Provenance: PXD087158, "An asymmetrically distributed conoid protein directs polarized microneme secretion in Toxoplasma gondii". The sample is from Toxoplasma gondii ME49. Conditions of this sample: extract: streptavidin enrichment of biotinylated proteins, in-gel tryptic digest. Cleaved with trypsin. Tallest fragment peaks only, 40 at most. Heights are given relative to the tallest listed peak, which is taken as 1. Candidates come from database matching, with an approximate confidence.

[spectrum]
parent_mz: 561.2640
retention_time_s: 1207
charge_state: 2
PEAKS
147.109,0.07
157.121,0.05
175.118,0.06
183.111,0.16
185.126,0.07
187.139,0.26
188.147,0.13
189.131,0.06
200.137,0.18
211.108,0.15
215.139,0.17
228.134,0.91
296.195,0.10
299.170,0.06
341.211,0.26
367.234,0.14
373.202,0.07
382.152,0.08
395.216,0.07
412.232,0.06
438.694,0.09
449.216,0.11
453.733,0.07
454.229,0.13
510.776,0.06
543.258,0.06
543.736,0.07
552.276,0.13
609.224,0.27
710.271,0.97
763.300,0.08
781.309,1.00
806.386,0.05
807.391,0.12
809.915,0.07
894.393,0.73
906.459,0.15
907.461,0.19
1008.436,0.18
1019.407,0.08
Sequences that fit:
1. LNLATC(cam)C(cam)NR, probability 99%
Modifications: carbamidomethylation on C6 and carbamidomethylation on C7; Formula: C43H76N16O15S2; Error: +1.5 ppm; Cleavages seen: 6 of 8; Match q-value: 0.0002; From protein: peptidylprolyl isomerase (TGME49_283850, S8F548); Protein positions: 221-229; Observed mass: 1120.513 Da
Peak labels: 175.12 is y1; 200.14 is a2; 211.11 is b2-NH3; 228.13 is b2; 299.17 is internal-NLA; 382.15 is y6-H2O²⁺; 438.69 is y7-H2O²⁺; 609.22 is y4; 710.27 is y5; 763.30 is y6-H2O; 781.31 is y6; 894.39 is y7; 1008.44 is y8